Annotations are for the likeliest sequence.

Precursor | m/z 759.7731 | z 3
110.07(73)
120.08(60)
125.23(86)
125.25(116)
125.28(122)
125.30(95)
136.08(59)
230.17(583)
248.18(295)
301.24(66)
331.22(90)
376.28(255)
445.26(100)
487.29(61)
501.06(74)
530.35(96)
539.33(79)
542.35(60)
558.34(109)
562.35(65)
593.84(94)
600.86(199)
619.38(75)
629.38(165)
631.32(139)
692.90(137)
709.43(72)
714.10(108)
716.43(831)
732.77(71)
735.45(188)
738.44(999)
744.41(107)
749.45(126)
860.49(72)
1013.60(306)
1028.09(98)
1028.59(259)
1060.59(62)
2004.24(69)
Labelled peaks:
mz,ion
376.28,y1+
562.35,y2+
619.38,y3+
716.43,y4+
1013.60,y7+
860.49,y11++
331.22,b1+
445.26,b2+
558.34,b3+
629.38,b4+
530.35,a3+
738.44,parent-CH4SO+++
542.35,int. K[TMT6plex]PS
230.17,tag ion
Call: [TMT6plex]-TNLAM[Oxidation]MK[TMT6plex]PSLPGWK[TMT6plex]
Assignment confidence: moderate
Alternative assignments: [TMT6plex]-TNLAMM[Oxidation]K[TMT6plex]PSLPGWK[TMT6plex], very low
Neutral mass: 2276.297 Da

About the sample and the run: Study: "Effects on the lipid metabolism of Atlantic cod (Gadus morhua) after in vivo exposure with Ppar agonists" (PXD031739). The analysed material came from Gadus morhua. Recorded for this sample: material: liver. Enzyme: trypsin. Peptides were fragmented with HCD and the spectra were recorded on Q Exactive.